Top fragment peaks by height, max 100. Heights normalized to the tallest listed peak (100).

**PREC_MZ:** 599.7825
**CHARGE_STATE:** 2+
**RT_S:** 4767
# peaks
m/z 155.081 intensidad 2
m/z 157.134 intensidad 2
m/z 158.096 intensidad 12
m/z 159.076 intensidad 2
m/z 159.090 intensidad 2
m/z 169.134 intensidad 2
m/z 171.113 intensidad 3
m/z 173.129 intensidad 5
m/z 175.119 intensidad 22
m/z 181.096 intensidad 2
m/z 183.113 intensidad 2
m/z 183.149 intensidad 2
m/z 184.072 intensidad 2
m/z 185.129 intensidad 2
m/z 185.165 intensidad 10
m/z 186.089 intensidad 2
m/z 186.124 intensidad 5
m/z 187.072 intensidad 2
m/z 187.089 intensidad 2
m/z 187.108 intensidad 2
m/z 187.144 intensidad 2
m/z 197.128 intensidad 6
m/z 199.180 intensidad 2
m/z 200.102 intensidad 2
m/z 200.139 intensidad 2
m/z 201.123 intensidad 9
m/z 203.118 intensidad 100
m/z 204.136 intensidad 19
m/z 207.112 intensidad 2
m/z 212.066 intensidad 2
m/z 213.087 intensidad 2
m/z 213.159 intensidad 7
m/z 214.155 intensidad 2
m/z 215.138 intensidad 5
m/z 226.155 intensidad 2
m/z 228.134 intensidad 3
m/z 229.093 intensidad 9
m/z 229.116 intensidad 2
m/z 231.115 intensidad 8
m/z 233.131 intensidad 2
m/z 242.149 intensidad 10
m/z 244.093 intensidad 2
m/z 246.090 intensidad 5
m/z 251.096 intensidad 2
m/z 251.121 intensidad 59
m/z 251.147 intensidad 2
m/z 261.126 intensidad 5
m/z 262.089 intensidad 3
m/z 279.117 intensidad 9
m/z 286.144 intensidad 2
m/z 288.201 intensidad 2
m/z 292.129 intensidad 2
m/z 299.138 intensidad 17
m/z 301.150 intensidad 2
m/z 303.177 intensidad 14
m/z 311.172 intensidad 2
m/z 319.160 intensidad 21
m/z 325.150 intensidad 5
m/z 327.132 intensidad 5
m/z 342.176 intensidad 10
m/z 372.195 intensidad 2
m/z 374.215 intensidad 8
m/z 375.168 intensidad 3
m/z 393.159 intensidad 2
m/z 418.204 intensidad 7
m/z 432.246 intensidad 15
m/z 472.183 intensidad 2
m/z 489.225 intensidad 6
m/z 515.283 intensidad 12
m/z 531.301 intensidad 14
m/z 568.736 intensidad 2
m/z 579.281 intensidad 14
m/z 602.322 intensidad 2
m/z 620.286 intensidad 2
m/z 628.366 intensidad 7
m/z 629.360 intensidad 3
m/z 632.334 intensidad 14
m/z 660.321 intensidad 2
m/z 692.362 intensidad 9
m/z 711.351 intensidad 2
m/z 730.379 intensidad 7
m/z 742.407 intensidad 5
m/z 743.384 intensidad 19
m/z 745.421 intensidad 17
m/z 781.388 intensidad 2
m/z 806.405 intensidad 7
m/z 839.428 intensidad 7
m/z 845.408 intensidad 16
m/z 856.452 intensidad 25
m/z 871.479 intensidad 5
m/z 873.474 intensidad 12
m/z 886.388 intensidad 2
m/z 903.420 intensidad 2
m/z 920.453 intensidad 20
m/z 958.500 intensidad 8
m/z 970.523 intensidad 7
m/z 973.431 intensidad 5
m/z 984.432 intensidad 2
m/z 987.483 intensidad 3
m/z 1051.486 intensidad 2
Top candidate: FMNNLM(+15.99)IDGK, probability 99%
Modified residues: oxidation on M6
Formula: C51H83N13O16S2
Explained intensity: 34%
Bonds covered: 8 of 9
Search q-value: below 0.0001
Source protein: Small ribosomal subunit protein uS7 (rpsG, Q5LMR3)
Residues: 26-35
Species: Ruegeria pomeroyi
Precursor neutral mass: 1197.550 Da
Order not shown by the fragments: G9-K10
Fragment assignments: {"y2-18": 186.12, "y2-17": 187.11, "y2": 204.14, "a2": 251.12, "b2": 279.12, "y3-18": 301.15, "y3": 319.16, "int(NNL)": 342.18, "int(NLM(+15.99))": 375.17, "b3": 393.16, "y4": 432.25, "y5-64": 515.28, "y5": 579.28, "b5": 620.29, "y6-64": 628.37, "y6": 692.36, "y7-64": 742.41, "y7": 806.41, "y8-64": 856.45, "y8-17": 903.42, "y8": 920.45, "y9": 1051.49}
Another precursor seems to contribute: AGIIDQIDAQR [z=2] - y1 175.12, b3 242.15, y2 303.18, y3 374.22, y5 602.32, y6 730.38, y7 845.41, y8 958.50

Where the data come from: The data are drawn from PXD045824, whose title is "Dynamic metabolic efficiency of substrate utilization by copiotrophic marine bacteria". The study covers Alteromonas macleodii and Ruegeria pomeroyi DSS-3. Peptides were generated by digestion with trypsin. The peptides were measured on Orbitrap Fusion.